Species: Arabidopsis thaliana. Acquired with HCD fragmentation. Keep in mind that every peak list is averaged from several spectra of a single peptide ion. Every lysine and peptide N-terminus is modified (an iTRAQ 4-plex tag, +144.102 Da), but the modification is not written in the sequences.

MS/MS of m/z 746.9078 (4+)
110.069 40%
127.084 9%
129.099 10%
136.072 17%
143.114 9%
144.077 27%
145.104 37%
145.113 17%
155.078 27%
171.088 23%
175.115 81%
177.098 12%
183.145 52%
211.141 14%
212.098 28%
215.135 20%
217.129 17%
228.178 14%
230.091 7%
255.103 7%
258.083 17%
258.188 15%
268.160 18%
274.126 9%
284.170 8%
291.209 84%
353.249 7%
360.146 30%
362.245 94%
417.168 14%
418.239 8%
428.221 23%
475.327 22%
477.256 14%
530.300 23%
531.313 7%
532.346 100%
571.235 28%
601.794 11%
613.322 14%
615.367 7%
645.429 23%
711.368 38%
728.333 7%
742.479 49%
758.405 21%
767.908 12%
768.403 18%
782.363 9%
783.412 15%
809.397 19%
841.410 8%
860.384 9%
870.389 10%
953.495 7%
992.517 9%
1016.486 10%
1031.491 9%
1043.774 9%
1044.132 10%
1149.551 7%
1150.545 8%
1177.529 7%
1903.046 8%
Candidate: ITN[Deamidated]GLDFEDKLHPGGPFDPLGLAK (prob. 90%)
PTMs: deamidation on N3
Elemental formula: C129[13C]9H214N31[15N]3O39
Source protein: Chlorophyll a-b binding protein CP26, chloroplastic (LHCB5, Q9XF89)
Protein positions: 190-213
Ion assignments:
291.209 → y1+ +K
362.245 → y2+ +A
475.327 → y3+ +L
532.346 → y4+ +G
645.429 → y5+ +L
742.479 → y6+ +P
258.188 → b1+ +I
768.403 → b11++
212.098 → int. PGG
268.160 → int. PLG
360.146 → int. PFD
417.168 → int. GPFD
571.235 → int. PGGPFD
110.069 → imm H
145.104 → cleaved tag